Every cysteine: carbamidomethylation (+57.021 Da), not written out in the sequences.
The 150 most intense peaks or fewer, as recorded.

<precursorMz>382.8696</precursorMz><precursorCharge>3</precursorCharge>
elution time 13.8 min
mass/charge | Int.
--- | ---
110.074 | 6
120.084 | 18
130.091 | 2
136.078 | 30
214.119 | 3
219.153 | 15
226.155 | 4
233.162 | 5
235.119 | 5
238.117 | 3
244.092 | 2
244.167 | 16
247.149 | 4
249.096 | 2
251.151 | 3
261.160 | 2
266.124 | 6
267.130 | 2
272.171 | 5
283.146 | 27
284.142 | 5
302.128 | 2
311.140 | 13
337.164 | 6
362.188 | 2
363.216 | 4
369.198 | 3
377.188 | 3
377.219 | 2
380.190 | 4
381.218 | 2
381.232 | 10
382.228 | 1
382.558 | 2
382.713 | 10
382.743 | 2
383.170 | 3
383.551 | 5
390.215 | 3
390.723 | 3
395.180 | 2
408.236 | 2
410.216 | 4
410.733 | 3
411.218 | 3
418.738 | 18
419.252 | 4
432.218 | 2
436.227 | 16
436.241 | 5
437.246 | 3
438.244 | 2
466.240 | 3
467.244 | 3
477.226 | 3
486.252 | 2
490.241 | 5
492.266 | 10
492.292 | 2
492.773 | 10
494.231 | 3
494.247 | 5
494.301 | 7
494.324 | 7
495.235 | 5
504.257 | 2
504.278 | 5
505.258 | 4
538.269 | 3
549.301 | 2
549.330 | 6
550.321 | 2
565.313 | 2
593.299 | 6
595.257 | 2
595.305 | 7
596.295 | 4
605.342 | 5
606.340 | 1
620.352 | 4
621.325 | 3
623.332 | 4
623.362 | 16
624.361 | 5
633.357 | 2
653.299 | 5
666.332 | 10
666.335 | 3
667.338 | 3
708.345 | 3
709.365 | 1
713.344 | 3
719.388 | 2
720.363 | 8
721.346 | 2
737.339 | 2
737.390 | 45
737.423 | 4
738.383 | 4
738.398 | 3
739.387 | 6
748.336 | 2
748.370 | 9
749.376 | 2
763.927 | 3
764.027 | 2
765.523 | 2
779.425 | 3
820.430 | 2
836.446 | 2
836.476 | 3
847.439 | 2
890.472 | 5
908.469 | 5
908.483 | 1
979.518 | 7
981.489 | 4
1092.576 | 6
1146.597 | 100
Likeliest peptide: YFVNELHPK
Match confidence: almost certain, 99%
Mods: none; Formula: C55H79N13O14; Monoisotopic mass: 1145.5869 Da; Precursor error: +0.0 ppm; Bond coverage: 7 of 8; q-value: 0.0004; Observed mass: 1145.587 Da; Stretches of unproven order: P8-K9
Fragment matches: y(2) = 244.167, y(3) = 381.218, y(4) = 494.301, y(5) = 623.362, y(6) = 737.390, y(6)^2 = 369.198, y(7) = 836.476, y(7)^2 = 418.738, y(8)^2 = 492.266, b(2) = 311.140, b(5) = 653.299, y(2)-H2O = 226.155, y(3)-H2O = 363.216, y(5)-H2O = 605.342, y(6)-H2O = 719.388, y(6)-NH3 = 720.363, y(7)-NH3^2 = 410.216, b(6)-H2O = 748.370, a(2) = 283.146, parent-NH3^3 = 377.188, parent = 1146.597, imm H = 110.074, imm F = 120.084, imm Y = 136.078, y(5)-H2O iso1 = 606.340, y(5) iso1 = 624.361, y(6) iso1 = 738.398, b(6)-H2O iso1 = 749.376

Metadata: The analysed material came from Taenia hydatigena. The proteins were cleaved with trypsin. MS instrument: TripleTOF 5600.